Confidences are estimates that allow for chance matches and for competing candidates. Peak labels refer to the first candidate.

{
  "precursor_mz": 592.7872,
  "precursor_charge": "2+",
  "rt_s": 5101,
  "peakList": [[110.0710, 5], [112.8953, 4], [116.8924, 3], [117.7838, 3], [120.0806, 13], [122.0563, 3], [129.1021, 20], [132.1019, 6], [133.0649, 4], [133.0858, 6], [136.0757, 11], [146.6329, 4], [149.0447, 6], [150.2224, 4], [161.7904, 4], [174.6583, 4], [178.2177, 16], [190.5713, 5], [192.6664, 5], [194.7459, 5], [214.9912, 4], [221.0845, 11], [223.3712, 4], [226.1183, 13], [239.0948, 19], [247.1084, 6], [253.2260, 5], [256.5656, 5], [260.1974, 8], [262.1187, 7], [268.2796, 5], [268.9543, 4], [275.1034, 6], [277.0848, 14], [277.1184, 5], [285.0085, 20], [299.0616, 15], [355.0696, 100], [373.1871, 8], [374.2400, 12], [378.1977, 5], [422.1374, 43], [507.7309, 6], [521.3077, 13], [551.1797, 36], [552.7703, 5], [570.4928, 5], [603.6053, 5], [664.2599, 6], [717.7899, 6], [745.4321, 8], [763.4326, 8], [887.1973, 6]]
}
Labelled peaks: y1 +I (132.1019); y2 +K (260.1974); y3 +N (374.2400); y4 +F (521.3077); y6 +EL (763.4326); b2 +(pyro)-QY (275.1034); b3 +M(ox) (422.1374); b4 +E (551.1797); b5 +L (664.2599); a2 (247.1084); imm F (120.0806); imm Y (136.0757)
Possible peptides:
1. (pyro)-QYM(ox)ELFNKI (very strong, 99%)
Mods: cyclisation to pyroglutamate on the N-terminus and oxidation on M3; Molecular formula: C55H81N11O16S; Explained intensity: 30%; Bonds covered: 7 of 8; Source protein: Mediator of RNA polymerase II transcription subunit 20 (MED20, Q9H944); Species: Homo sapiens; Observed mass: 1183.560 Da

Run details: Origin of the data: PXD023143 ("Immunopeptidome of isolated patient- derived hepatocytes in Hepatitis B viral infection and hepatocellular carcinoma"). Sample from Homo sapiens. Conditions of this sample: extract: HLA-I bound peptides (immunoprecipitation). Protease: none. Acquired on Orbitrap Fusion Lumos with HCD.